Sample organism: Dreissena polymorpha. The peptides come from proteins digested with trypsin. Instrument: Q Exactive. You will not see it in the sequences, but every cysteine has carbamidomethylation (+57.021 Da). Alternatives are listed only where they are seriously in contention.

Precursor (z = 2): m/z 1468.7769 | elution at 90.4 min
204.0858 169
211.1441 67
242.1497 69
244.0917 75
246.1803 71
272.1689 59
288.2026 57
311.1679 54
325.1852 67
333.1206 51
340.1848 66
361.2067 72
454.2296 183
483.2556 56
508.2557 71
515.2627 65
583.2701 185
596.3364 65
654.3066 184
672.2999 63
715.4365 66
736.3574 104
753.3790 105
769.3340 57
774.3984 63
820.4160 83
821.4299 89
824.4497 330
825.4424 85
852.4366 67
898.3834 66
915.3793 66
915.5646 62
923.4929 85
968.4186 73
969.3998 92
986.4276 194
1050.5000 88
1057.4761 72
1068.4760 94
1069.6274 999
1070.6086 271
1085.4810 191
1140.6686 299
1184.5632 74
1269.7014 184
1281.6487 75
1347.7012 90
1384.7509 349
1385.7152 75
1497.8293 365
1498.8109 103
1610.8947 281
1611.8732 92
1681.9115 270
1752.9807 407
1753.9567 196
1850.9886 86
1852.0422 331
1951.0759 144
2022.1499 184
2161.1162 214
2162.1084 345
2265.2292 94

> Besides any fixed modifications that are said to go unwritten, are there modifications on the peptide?
No, none.

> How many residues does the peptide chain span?
Peptide length = 28 residues.

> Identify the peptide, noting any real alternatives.
SMNPLENEAVVAALIDEAPGSLQLLDVK
Match probability: 90%

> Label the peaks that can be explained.
246.1803 [y2], 361.2067 [y3], 715.4365 [y6], 915.5646 [y8], 1069.6274 [y10], 1140.6686 [y11], 1269.7014 [y12], 1384.7509 [y13], 1497.8293 [y14], 1610.8947 [y15], 1681.9115 [y16], 1752.9807 [y17], 1852.0422 [y18], 1951.0759 [y19], 2022.1499 [y20], 2265.2292 [y22], 333.1206 [b3], 672.2999 [b6], 915.3793 [b8], 986.4276 [b9], 1085.4810 [b10], 1184.5632 [b11], 968.4186 [b9-H2O], 969.3998 [b9-NH3], 1068.4760 [b10-NH3], 211.1441 [PL internal], 242.1497 [LQ internal], 244.0917 [EN internal], 325.1852 [NPL internal], 340.1848 [PLE internal], 454.2296 [NPLE internal], 483.2556 [PGSLQ internal], 583.2701 [PLENE internal], 596.3364 [PGSLQL internal], 654.3066 [PLENEA internal]

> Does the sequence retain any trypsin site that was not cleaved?
None.

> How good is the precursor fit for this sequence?
The computed m/z is 1468.7679; the error is therefore +6.1 ppm.